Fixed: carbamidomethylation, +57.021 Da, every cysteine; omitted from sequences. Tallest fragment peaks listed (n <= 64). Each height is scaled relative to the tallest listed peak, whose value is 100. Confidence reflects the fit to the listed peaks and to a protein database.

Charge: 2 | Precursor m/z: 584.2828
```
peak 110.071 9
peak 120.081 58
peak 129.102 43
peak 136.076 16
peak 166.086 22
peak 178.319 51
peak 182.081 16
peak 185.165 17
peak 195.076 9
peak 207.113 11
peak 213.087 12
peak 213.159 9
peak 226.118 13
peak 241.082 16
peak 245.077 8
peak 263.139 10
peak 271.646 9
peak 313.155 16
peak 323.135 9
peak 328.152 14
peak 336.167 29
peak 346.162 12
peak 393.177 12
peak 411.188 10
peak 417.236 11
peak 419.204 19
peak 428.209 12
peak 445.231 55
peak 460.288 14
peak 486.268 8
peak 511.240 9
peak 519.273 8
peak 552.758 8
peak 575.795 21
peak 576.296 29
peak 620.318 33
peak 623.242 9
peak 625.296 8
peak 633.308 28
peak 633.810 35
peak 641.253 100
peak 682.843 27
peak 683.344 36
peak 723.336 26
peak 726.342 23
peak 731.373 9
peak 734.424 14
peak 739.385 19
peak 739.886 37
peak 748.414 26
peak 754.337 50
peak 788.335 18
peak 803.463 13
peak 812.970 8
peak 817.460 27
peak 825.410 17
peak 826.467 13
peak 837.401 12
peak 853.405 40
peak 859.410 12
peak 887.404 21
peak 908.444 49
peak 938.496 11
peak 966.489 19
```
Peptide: HAHVPPESFF, near certain, 99%
Modifications: none; Mass error: +0.1 ppm; Share of listed intensity explained: 20%; Bond coverage: 5 of 9; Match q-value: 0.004; Order not shown by the fragments: H1-H3, P6-S8
Ions assigned:
immonium H 110.07
immonium F 120.08
y1 166.09
b5²⁺ 271.65
y2 313.16
b3-H2O 328.15
b3 346.16
a4 417.24
b8-H2O²⁺ 419.20
b8²⁺ 428.21
b4 445.23
y6 723.34
b8-H2O 837.40

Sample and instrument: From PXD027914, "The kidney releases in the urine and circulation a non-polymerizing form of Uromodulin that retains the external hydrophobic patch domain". Source organism: Homo sapiens. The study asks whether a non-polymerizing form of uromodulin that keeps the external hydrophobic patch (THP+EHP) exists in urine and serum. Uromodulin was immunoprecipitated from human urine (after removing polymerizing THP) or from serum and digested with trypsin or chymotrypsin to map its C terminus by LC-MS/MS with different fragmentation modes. Conditions of this sample: method: Orbitrap Fusion Lumos, chymotrypsin digest, EThcD. Proteins were cut into peptides with chymotrypsin. Fragmentation | HCD.